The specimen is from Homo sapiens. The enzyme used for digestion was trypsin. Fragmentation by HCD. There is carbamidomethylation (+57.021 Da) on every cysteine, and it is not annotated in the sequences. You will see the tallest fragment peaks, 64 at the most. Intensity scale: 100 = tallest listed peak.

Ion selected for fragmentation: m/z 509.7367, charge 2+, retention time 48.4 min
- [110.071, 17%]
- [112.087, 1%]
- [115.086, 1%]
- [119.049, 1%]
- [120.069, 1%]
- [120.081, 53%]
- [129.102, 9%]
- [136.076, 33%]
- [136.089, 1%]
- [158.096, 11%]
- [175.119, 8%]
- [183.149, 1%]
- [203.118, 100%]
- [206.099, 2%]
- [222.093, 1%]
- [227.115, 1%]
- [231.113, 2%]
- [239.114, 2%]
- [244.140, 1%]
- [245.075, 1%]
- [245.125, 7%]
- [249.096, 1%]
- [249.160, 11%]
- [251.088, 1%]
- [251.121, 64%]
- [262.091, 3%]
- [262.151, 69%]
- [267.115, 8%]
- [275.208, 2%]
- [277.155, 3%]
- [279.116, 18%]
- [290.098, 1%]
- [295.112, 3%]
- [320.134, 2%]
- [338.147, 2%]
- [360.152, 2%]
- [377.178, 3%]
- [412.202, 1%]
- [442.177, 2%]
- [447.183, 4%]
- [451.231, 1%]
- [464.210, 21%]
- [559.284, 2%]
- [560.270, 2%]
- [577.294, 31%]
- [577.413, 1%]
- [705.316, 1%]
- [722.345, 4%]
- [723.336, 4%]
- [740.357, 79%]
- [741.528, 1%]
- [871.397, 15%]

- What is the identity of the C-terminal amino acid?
  Arginine, R.

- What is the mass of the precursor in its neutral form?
  It is 1017.459 Da, since (m/z − 1.00728) × 2 gives that value.

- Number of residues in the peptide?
  Residue count: 8.

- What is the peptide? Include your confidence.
  FMYLSDSR
Assignment confidence: 99%

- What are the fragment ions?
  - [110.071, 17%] ?
- [112.087, 1%] immonium R-NH3
- [115.086, 1%] ?
- [119.049, 1%] ?
- [120.069, 1%] ?
- [120.081, 53%] immonium F
- [129.102, 9%] ?
- [136.076, 33%] immonium Y
- [136.089, 1%] ?
- [158.096, 11%] ?
- [175.119, 8%] y1
- [183.149, 1%] ?
- [203.118, 100%] ?
- [206.099, 2%] ?
- [222.093, 1%] ?
- [227.115, 1%] ?
- [231.113, 2%] ?
- [239.114, 2%] ?
- [244.140, 1%] y2-H2O
- [245.075, 1%] ?
- [245.125, 7%] y2-NH3
- [249.096, 1%] ?
- [249.160, 11%] internal YL-CO
- [251.088, 1%] ?
- [251.121, 64%] a2
- [262.091, 3%] ?
- [262.151, 69%] y2
- [267.115, 8%] internal MY-CO
- [275.208, 2%] ?
- [277.155, 3%] internal YL
- [279.116, 18%] b2
- [290.098, 1%] internal SDS
- [295.112, 3%] internal MY
- [320.134, 2%] ?
- [338.147, 2%] ?
- [360.152, 2%] y3-NH3
- [377.178, 3%] y3
- [412.202, 1%] ?
- [442.177, 2%] b3
- [447.183, 4%] y4-NH3
- [451.231, 1%] ?
- [464.210, 21%] y4
- [559.284, 2%] y5-H2O
- [560.270, 2%] y5-NH3
- [577.294, 31%] y5
- [577.413, 1%] ?
- [705.316, 1%] ?
- [722.345, 4%] y6-H2O
- [723.336, 4%] y6-NH3
- [740.357, 79%] y6
- [741.528, 1%] ?
- [871.397, 15%] y7

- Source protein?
  Uromodulin (UMOD, P07911), residues 358 to 365.

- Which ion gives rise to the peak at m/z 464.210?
  It is y4 at m/z 464.210: the last 4 residues (SDSR), charge 1+.